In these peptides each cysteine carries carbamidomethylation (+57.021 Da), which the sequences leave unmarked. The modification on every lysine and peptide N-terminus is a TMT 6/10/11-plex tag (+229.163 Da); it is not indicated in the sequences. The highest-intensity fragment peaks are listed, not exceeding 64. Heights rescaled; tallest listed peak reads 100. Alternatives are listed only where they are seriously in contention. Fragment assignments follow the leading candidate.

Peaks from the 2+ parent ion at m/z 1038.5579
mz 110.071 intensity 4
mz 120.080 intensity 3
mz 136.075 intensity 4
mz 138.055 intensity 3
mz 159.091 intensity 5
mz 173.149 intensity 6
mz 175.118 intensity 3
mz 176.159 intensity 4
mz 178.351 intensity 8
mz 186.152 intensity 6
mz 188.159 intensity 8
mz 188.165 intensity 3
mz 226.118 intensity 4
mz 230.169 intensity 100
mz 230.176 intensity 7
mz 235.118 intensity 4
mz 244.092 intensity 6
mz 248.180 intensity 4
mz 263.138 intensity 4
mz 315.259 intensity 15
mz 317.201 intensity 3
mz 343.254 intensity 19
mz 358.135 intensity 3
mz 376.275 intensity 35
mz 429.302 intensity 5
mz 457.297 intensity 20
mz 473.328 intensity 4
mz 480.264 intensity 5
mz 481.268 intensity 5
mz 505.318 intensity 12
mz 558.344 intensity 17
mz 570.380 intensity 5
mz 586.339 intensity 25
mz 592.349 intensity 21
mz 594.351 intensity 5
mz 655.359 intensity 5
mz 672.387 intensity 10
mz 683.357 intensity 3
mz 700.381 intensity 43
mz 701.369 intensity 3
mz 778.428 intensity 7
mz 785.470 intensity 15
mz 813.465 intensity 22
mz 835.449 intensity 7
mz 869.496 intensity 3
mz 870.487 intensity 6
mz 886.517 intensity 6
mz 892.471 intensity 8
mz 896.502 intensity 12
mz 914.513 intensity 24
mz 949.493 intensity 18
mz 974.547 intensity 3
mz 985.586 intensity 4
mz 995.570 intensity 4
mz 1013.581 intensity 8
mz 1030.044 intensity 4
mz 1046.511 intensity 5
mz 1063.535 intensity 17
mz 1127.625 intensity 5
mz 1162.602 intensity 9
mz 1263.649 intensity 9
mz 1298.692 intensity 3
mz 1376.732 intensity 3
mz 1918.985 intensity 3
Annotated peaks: 376.275 y1 +K; 505.318 y2 +E; 592.349 y3 +S; 778.428 y4 +W; 835.449 y5 +G; 892.471 y6 +G; 949.493 y7 +G; 1063.535 y8 +N; 1162.602 y9 +V; 1263.649 y10 +T; 1376.732 y11 +L; 343.254 b1 +L; 457.297 b2 +N; 586.339 b3 +E; 700.381 b4 +N; 813.465 b5 +L; 914.513 b6 +T; 1013.581 b7 +V; 1127.625 b8 +N; 1298.692 b11 +GGG; 1046.511 y8-17; 683.357 b4-17; 896.502 b6-18; 995.570 b7-18; 315.259 a1; 429.302 a2; 558.344 a3; 672.387 a4; 785.470 a5; 886.517 a6; 985.586 a7; 1030.044 precursor-17^2; 244.092 int. NE; 358.135 int. NEN; 159.091 imm. W; 230.169 whole tag
Leading candidate: LNENLTVNGGGWSEK (confidence 0.99)
Calculated monoisotopic mass: 2075.1053 Da
Error: -2.0 ppm
Matched intensity: 81%
Backbone bonds with an ion: 14 of 14
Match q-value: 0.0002
Organism: Mus musculus
Neutral mass: 2075.101 Da
Order not shown by the fragments: none

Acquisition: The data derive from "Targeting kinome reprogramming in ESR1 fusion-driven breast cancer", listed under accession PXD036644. Species in the dataset: Homo sapiens and Mus musculus. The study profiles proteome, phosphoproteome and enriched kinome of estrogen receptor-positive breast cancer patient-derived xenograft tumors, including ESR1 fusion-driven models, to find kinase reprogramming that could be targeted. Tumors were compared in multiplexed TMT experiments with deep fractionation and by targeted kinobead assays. Sample conditions: material: patient-derived xenograft tumor; clinical group: ER-positive breast cancer; fraction: 04. Proteolysis: trypsin. The instrument was LTQ Orbitrap, and the fragmentation method was HCD.